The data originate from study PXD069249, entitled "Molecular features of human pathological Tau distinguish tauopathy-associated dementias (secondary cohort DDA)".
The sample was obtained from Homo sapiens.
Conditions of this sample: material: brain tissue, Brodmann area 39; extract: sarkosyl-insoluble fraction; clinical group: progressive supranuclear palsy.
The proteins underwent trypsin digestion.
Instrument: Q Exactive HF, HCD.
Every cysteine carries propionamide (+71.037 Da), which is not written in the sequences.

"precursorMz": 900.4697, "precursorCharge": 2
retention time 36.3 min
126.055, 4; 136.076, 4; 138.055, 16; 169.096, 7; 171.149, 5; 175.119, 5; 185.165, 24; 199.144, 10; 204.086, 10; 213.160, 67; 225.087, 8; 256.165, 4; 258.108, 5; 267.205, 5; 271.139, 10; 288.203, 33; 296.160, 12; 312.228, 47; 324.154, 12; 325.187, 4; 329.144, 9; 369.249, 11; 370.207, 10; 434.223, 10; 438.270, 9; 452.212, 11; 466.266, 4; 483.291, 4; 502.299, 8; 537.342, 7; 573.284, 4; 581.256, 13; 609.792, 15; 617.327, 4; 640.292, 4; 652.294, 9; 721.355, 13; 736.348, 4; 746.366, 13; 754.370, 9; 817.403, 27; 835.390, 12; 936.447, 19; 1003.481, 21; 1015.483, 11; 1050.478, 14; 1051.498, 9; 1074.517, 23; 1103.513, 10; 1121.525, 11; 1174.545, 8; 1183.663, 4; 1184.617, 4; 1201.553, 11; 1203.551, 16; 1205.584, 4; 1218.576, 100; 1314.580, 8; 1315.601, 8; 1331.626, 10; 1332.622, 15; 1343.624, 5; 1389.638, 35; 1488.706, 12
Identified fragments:
  169.10 internal-PA
  171.15 internal-VV-CO
  185.17 a_2
  199.14 internal-VV
  213.16 b_2
  256.17 internal-VVG
  271.14 internal-VGN
  312.23 b_3
  369.25 internal-IVVG
  370.21 internal-VVGN
  434.22 y_4
  609.79 y_11^2
  721.36 y_6
  736.35 y_14-NH3^2
  835.39 y_7
  936.45 y_8
  1050.48 y_9
  1103.51 y_10-H2O
  1121.53 y_10
  1201.55 y_11-NH3
  1218.58 y_11
  1315.60 y_12-NH3
  1332.62 y_12
  1389.64 y_13
  1488.71 y_14
First choice: VIVVGNPANTNCLTAS(fo)K
Confidence in the match: 60%
Close rivals: VIVVGNPANTNCLT(fo)ASK [25%]
Protein match: Malate dehydrogenase, cytoplasmic (MDH1, P40925)
Measured neutral mass: 1798.925 Da